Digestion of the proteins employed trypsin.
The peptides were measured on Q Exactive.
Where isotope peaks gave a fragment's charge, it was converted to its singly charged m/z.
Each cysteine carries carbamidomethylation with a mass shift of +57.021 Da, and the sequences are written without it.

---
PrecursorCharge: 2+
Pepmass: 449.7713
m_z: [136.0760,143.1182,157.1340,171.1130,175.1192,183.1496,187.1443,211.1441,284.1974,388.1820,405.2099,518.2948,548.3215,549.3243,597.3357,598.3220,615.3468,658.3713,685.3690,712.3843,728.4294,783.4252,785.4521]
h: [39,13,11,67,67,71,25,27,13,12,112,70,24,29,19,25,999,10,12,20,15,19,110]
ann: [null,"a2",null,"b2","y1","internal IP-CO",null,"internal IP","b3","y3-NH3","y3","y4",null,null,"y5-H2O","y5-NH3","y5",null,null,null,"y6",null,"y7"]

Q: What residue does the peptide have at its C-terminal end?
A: Arginine (R).

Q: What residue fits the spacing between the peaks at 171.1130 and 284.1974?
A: Here the gap is 113.0844, a match for leucine or isoleucine (L/I) with its residue mass of 113.0841.

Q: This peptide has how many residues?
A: 8 residues in total.

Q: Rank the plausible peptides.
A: IGIPITER, very strong

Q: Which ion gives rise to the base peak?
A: For m/z 615.3468, the assignment is y5: the last 5 residues (PITER), charge 1+.

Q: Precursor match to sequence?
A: The deviation from the calculated m/z of 449.7715 is -0.4 ppm.

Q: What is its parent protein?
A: Metacaspase (Tb11.02.0730, Q386I9), residues 116 to 123.